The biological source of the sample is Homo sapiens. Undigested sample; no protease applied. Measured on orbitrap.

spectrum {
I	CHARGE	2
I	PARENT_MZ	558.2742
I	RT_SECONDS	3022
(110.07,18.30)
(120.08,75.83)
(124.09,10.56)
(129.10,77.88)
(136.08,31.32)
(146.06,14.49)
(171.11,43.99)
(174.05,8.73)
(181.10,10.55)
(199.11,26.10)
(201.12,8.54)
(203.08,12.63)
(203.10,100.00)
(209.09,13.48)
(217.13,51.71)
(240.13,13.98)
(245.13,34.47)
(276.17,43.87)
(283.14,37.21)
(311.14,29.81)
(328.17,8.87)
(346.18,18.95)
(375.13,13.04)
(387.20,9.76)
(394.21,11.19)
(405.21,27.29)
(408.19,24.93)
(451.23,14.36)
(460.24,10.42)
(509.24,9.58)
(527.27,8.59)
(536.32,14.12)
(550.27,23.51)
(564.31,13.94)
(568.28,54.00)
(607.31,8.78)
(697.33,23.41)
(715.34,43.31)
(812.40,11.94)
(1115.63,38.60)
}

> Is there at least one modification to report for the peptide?
Nope.

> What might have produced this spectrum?
TPFYFKEPS (prob. 90%)

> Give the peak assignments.
F immonium 120.08; Y immonium 136.08; a2 171.11; b2-H2O 181.10; b2 199.11; y2 203.10; b3-H2O 328.17; b3 346.18; int(FKE-H2O) 387.20; int(FKE) 405.21; int(PFY) 408.19; y4 460.24; b4 509.24; int(YFKE) 568.28; y5 607.31; int(PFYFKE) 812.40

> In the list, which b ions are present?
b2, b3 and b4.